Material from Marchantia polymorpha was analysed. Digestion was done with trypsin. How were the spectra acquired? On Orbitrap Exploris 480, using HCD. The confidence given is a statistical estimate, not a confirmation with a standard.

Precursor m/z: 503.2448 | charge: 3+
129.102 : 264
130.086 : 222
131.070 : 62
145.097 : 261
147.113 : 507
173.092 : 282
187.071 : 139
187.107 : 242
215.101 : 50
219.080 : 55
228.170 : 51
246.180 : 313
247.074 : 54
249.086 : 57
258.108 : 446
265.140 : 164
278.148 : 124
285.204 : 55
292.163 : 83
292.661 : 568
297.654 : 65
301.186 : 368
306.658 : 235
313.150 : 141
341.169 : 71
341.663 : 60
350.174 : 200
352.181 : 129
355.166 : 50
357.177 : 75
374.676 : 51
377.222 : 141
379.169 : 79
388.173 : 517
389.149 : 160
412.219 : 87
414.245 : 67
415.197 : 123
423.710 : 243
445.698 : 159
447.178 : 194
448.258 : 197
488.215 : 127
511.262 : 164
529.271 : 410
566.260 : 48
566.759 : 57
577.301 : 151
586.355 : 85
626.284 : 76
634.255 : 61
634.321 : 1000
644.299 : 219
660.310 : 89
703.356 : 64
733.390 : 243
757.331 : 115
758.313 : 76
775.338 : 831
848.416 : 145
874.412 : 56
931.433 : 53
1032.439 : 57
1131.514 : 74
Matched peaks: 147.113 is y1+ +K; 246.180 is y2+ +V; 377.222 is y3+ +M; 448.258 is y4+ +A; 577.301 is y5+ +E; 634.321 is y6+ +G; 733.390 is y7+ +V; 848.416 is y8+ +D; 285.204 is b2+ +RK; 414.245 is b3+ +E; 529.271 is b4+ +D; 265.140 is b4++; 660.310 is b5+ +M; 775.338 is b6+ +D; 388.173 is b6++; 874.412 is b7+ +V; 931.433 is b8+ +G; 1131.514 is b10+ +EA; 566.260 is b10++; 129.102 is y1-H2O+; 130.086 is y1-NH3+; 228.170 is y2-H2O+; 511.262 is b4-H2O+; 757.331 is b6-H2O+; 758.313 is b6-NH3+; 379.169 is b6-H2O++; 187.071 is GE internal; 187.107 is DV-CO internal; 215.101 is DV internal; 219.080 is DM-CO internal; 247.074 is DM internal; 258.108 is GEA internal; 357.177 is VGEA internal; 389.149 is GEAM internal; 566.759 is b10++ iso1
Candidate peptides:
- RKEDMDVGEAMVK (99%)
Chemical formula: C61H106N18O22S2; Theoretical neutral mass: 1506.7170 Da; Error: -3.0 ppm; Bonds covered: 11 of 12; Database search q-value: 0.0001; Measured neutral mass: 1506.713 Da